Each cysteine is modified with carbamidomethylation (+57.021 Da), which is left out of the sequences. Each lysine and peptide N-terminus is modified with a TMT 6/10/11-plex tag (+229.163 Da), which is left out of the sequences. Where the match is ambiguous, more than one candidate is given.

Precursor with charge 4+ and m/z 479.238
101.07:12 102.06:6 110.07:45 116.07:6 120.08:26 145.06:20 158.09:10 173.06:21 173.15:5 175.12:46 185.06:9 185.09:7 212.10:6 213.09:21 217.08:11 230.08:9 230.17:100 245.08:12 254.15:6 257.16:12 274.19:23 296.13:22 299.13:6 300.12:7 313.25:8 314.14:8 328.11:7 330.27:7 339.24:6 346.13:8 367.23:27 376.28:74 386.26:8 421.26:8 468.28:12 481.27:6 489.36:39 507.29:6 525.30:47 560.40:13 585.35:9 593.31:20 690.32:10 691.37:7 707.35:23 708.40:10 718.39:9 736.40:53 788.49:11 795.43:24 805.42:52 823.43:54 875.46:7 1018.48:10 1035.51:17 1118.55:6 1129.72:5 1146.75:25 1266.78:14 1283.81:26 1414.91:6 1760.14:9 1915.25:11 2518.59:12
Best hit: HTGPNSPDTANDGFVR
Confidence in the match: high, 99%
Elemental formula: C78[13C]4H125N24[15N]O28; Share of listed intensity explained: 68%; Cleavages seen: 11 of 15; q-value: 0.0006; Order not shown by the fragments: P4-N5, P7-D8, T9-A10, D12-G13
Fragment matches: 175.12 = y1 | 274.19 = y2 | 421.26 = y3 | 593.31 = y5 | 707.35 = y6 | 367.23 = b1 | 468.28 = b2 | 525.30 = b3 | 736.40 = b5 | 823.43 = b6 | 1035.51 = b8 | 158.09 = y1-NH3 | 257.16 = y2-NH3 | 690.32 = y6-NH3 | 507.29 = b3-H2O | 254.15 = b3-H2O^2 | 718.39 = b5-H2O | 805.42 = b6-H2O | 1018.48 = b8-NH3 | 1118.55 = b9-H2O | 339.24 = a1 | 708.40 = a5 | 795.43 = a6 | 145.06 = internal DG-CO | 173.06 = internal DG | 185.09 = internal SP | 212.10 = internal PN | 213.09 = internal PD | 217.08 = internal DT | 230.08 = internal ND | 296.13 = internal PDT-H2O | 300.12 = internal SPD | 314.14 = internal PDT | 110.07 = imm(H) | 120.08 = imm(F) | 230.17 = intact tag

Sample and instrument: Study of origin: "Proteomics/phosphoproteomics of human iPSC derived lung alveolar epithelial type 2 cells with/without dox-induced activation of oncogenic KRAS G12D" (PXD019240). This sample is of Homo sapiens origin. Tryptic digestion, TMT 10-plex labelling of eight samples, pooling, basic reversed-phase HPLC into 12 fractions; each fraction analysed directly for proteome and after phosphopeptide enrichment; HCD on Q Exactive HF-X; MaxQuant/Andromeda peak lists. Recorded for this sample: strain: iPSC line with NKX2-1 GFP and SFTPC tdTomato reporters; material: iPSC-derived alveolar epithelial type 2 cells; genotype: doxycycline-inducible KRAS G12D in AAVS1; extract: whole proteome; tmt mix: doxycycline vs vehicle. Proteins were cut into peptides with trypsin. The mass spectrometer was Q Exactive HF-X. Charge deconvolution was applied to those fragments whose charge was readable.